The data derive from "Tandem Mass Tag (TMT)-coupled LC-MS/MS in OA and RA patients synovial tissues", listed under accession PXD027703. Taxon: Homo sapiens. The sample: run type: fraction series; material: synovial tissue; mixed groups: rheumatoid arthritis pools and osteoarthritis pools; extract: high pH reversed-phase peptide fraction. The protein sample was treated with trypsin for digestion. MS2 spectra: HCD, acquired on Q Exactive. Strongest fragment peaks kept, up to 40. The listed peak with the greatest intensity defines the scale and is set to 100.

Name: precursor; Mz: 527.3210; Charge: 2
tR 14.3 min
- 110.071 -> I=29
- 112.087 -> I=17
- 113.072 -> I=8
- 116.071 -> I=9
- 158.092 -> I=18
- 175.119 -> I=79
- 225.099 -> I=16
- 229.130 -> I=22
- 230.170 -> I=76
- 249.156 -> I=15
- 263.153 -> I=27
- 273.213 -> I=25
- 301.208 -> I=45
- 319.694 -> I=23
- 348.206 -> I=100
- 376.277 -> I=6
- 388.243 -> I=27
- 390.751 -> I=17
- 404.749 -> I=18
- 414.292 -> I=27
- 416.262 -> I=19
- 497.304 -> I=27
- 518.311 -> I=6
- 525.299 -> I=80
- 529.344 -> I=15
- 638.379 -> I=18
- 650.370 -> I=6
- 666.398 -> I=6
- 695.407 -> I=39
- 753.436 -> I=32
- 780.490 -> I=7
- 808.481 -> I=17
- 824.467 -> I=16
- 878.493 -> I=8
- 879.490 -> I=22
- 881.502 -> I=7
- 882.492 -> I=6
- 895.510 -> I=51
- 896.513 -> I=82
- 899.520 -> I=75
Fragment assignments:
b5 2+	348.206
b3	525.299
y1	175.119
whole tag	230.170
b1	301.208
b5	695.407
y7	753.436
imm H	110.071
a3	497.304
b2	388.243
a1	273.213
b4 2+	319.694
y2-NH3	229.130
y4	416.262
b4	638.379
y1-NH3	158.092
b6 2+	404.749
b6	808.481
imm R-NH3	112.087
int(SH)	225.099
y5	529.344
a6	780.490
y6	666.398
prec-H2O 2+	518.311
Potential peptides:
1) [TMT6plex]-ASHLGLAR	0.99
Mods: a TMT 6/10/11-plex tag on the N-terminus | Molecular formula: C43[13C]4H81N14[15N]O12 | Mass error: -1.8 ppm | Intensity explained: 67% | Backbone bonds with an ion: 7 of 7 | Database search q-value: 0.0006 | Source protein: Complement C3 (C3, P01024) | Measured neutral mass: 1052.627 Da